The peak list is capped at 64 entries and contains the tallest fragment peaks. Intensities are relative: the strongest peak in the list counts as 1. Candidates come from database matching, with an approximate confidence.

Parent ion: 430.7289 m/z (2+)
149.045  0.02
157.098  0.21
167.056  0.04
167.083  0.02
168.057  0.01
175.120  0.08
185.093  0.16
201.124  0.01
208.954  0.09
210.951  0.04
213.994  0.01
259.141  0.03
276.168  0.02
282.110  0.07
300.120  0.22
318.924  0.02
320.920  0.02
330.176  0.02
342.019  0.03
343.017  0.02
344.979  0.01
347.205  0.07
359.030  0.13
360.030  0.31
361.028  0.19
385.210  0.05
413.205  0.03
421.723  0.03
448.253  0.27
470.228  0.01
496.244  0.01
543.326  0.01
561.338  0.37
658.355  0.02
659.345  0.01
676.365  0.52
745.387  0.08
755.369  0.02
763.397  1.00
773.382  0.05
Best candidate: PSDLTATR
ID confidence: 99%
Formula: C35H61N11O14
Calculated monoisotopic mass: 859.4399 Da
Error: +3.8 ppm
Organism: Homo sapiens
Observed mass: 859.443 Da
Peak assignments: a2 = 157.098; b2-H2O = 167.083; y1 = 175.120; b2 = 185.093; y2-NH3 = 259.141; y2 = 276.168; b3-H2O = 282.110; b3 = 300.120; y3-NH3 = 330.176; y3 = 347.205; a4 = 385.210; b4 = 413.205; prec-H2O 2+ = 421.723; y4 = 448.253; b5-H2O = 496.244; y5-H2O = 543.326; y5 = 561.338; y6-H2O = 658.355; y6-NH3 = 659.345; y6 = 676.365; y7-H2O = 745.387; y7 = 763.397

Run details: Taxonomy: Homo sapiens. Note that fragmentation was by HCD.